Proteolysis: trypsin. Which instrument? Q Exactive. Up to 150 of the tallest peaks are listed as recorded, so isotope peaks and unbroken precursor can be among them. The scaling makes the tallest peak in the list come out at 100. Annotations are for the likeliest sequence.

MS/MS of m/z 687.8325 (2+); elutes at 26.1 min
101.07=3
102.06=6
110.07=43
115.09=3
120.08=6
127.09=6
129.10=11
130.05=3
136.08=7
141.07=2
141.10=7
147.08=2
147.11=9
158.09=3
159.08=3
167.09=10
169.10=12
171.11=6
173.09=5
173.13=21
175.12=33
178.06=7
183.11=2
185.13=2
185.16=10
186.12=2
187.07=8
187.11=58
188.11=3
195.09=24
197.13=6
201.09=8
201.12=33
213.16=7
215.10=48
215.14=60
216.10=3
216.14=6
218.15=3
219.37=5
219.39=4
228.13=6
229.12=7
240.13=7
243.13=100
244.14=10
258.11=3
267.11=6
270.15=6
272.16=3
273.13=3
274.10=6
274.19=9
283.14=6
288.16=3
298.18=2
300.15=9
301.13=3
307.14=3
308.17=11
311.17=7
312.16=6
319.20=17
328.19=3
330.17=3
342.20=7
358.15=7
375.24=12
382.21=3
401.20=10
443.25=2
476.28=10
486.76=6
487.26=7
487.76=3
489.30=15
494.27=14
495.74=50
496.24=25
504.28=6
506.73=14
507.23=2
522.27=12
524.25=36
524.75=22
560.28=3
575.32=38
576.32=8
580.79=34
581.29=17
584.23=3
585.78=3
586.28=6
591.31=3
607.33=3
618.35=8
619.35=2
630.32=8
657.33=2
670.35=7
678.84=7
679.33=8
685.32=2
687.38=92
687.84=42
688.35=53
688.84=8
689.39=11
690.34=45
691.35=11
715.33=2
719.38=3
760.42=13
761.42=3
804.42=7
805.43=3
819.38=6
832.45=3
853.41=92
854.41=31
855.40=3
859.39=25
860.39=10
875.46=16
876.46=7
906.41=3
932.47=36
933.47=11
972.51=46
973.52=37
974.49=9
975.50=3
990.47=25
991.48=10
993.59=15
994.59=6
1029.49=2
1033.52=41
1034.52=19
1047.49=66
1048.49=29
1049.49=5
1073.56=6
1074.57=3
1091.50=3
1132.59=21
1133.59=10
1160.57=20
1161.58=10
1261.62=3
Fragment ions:
175.12 → y_1
274.19 → y_2
375.24 → y_3
504.28 → y_4
575.32 → y_5
690.34 → y_6
853.41 → y_7
990.47 → y_8
495.74 → y_8^2+
1047.49 → y_9
524.25 → y_9^2+
1160.57 → y_10
580.79 → y_10^2+
630.32 → y_11^2+
215.10 → b_2
328.19 → b_3
522.27 → b_5
158.09 → y_1-NH3
187.11 → a_2
494.27 → a_5
678.84 → prec-H2O^2+
679.33 → prec-NH3^2+
687.84 → prec^2+
159.08 → int(DA-CO)
167.09 → int(GH-CO)
171.11 → int(LG)
173.09 → int(AE-CO)
173.13 → int(TV-CO)
183.11 → int(TV-H2O)
185.16 → int(VL-CO)
187.07 → int(DA)
195.09 → int(GH)
201.09 → int(AE)
201.12 → int(TV)
213.16 → int(VL)
308.17 → int(LGH)
312.16 → int(ETV-H2O)
330.17 → int(ETV)
358.15 → int(GHY)
401.20 → int(AETV)
102.06 → E immonium
110.07 → H immonium
136.08 → Y immonium
188.11 → a_2 isotope
496.24 → y_8^2+ isotope
524.75 → y_9^2+ isotope
576.32 → y_5 isotope
581.29 → y_10^2+ isotope
691.35 → y_6 isotope
854.41 → y_7 isotope
991.48 → y_8 isotope
1048.49 → y_9 isotope
1049.49 → y_9 2nd isotope
1161.58 → y_10 isotope
Match: DVLGHYDAETVR (confidence 90%)
Modifications: none
Elemental formula: C59H91N17O21
Calculated mass: 1373.6575 Da
Matched intensity: 51%
Probably mixed in: IEVTGDAAEGITAK (2+), giving y_1 147.11, y_2 218.15, b_2 243.13, y_3 319.20, b_3 342.20, y_5 489.30, y_6 618.35, y_7 689.39, y_8 760.42, y_10 932.47, y_11 1033.52, y_12 1132.59